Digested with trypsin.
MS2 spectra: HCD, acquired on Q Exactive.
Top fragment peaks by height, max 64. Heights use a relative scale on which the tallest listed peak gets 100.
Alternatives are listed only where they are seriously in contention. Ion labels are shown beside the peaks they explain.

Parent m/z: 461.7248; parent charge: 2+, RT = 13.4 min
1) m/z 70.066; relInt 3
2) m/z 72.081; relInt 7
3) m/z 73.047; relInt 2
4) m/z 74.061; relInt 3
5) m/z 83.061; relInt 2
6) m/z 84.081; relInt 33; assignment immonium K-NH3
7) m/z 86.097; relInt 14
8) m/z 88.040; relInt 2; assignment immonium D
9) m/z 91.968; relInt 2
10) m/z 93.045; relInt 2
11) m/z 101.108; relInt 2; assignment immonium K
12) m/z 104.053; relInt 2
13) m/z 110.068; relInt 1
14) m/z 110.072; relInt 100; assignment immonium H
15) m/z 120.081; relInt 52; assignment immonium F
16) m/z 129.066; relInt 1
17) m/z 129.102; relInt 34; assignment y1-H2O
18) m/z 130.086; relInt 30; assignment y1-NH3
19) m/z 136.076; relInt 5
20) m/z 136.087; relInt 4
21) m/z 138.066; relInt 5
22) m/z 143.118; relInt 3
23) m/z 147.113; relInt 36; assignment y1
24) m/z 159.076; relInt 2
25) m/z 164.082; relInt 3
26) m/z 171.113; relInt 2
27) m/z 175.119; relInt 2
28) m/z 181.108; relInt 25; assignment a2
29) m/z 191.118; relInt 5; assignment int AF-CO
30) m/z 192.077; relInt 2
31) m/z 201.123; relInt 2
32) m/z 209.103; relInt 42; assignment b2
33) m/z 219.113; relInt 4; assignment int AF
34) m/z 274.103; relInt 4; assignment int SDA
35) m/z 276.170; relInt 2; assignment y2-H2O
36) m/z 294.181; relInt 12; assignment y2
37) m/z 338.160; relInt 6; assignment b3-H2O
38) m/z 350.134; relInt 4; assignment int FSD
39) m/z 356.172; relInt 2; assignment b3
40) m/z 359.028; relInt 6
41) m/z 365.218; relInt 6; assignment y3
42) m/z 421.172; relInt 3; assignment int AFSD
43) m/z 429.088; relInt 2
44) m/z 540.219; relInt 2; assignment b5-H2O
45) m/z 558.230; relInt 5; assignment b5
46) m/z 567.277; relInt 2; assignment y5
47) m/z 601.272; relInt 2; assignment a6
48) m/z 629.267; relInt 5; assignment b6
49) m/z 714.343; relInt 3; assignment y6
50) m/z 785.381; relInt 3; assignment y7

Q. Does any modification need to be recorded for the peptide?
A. No modification to report.

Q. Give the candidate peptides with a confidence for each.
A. HAFSDAFK
Chance of being right: 99%
Alternative assignments: none in contention

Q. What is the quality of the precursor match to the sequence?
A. Calc. m/z 461.7245, error +0.6 ppm.

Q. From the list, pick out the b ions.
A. b2, b3, b5 and b6.